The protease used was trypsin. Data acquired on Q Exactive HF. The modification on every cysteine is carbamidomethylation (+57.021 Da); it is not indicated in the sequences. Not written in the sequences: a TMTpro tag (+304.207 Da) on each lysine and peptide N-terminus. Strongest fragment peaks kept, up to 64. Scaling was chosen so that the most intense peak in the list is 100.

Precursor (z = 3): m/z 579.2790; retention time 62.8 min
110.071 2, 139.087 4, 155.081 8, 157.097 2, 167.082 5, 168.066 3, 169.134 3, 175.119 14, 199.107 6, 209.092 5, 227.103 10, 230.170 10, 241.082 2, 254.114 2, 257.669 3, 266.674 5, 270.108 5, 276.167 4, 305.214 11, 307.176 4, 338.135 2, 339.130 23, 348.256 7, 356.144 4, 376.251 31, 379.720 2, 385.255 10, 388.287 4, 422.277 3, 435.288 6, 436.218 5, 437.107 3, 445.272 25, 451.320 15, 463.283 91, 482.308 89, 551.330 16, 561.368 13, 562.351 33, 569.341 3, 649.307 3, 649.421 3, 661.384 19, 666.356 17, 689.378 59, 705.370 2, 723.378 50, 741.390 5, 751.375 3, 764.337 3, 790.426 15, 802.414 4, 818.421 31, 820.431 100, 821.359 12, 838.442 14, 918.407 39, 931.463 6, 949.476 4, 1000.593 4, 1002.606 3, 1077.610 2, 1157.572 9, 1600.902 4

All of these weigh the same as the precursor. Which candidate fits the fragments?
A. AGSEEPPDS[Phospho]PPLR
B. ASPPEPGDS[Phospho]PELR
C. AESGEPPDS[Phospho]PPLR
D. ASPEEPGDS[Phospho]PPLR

D (ASPEEPGDS[Phospho]PPLR). Matches (b and y ions) = 6 for A, 3 for B, 6 for C and 11 for D.

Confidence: confident
Labelled peaks: y1 = 175.119, y3 = 385.255, y4 = 482.308, y5 = 649.307, y6 = 764.337, y7 = 821.359, y8 = 918.407, b1 = 376.251, b2 = 463.283, b4 = 689.378, b5 = 818.421, y5-H3PO4 = 551.330, y5-H3PO4^2 = 276.167, y6-H3PO4 = 666.356, y7-H3PO4 = 723.378, y8-H3PO4 = 820.431, y9-H3PO4 = 949.476, b2-H2O = 445.272, a1 = 348.256, a2 = 435.288, a4 = 661.384, a5 = 790.426, int PG = 155.081, int PE-CO = 199.107, int PE-H2O = 209.092, int PE = 227.103, int PGD = 270.108, int PEE-H2O = 338.135, int PEE = 356.144, int PGDS[Phospho] = 437.107, cleaved tag = 305.214